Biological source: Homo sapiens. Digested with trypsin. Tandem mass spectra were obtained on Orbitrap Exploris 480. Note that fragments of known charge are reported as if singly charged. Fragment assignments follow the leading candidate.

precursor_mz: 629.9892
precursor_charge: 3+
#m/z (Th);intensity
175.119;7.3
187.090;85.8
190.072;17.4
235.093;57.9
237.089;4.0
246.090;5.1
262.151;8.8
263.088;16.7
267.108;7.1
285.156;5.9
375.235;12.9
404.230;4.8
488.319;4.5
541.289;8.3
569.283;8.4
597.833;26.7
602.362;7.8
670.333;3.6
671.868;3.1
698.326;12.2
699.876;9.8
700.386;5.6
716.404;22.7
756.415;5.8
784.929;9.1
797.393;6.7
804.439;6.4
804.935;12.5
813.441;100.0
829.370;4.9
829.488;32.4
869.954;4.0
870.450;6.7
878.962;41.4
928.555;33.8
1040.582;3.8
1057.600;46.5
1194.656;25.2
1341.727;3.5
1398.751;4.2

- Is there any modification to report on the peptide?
  No, there is none to report.

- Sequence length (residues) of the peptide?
  It contains 17 residues.

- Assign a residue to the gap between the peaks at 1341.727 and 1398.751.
  Here the gap is 57.024, a match for glycine (G) with its residue mass of 57.021.

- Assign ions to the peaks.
  175.119  y_1
235.093  a_2
246.090  int(MGG)
262.151  y_2
263.088  b_2
267.108  int(HE)
285.156  int(GGLG)
375.235  y_3
488.319  y_4
597.833  y_10++
602.362  y_5
699.876  y_12++
716.404  y_6
756.415  y_13++
784.929  y_14++
804.439  y_15-H2O++
804.935  y_15-NH3++
813.441  y_15++
829.488  y_7
869.954  y_16-H2O++
870.450  y_16-NH3++
878.962  y_16++
928.555  y_8
1040.582  y_9-NH3
1057.600  y_9
1194.656  y_10
1341.727  y_11
1398.751  y_12

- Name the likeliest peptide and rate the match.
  {"MMGGLGFHEVLNNLISR": 0.99}

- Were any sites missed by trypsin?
  The peptide contains none.

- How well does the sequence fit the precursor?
  The calculated m/z is 629.9904, so the error is -2.0 ppm.